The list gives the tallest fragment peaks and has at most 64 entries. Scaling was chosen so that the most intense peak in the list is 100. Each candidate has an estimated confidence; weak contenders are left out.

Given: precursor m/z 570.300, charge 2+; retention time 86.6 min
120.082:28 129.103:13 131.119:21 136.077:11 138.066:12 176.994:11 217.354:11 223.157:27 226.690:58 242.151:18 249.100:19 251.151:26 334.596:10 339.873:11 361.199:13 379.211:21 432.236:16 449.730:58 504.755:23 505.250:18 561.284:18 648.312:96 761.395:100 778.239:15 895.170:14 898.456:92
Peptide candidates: {"LQHLSEAWR": "very strong"}
Elemental formula: C51H78N16O14 | Monoisotopic mass: 1138.5883 Da | Source protein: Pre-mRNA-processing-splicing factor 8 (PRPF8, Q6P2Q9)
Peaks accounted for:
361.199	y2
432.236	y3
561.284	y4
648.312	y5
761.395	y6
898.456	y7
449.730	y7^2
242.151	b2
379.211	b3
504.755	y8-18^2
505.250	y8-17^2
223.157	internal HL-28
251.151	internal HL

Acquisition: The sample analysed here came from Homo sapiens. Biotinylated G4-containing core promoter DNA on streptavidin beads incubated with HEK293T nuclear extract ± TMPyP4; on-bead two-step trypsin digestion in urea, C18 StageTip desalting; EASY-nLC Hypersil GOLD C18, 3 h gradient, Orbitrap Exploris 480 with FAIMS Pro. Recorded for this sample: strain: HEK293T; material: nuclear extract; extract: pull-down with biotinylated G4-containing core promoter DNA; treatment: TMPyP4; dose: 20 µM. The digest was prepared with trypsin. MS/MS on Orbitrap Exploris 480, fragmentation by HCD.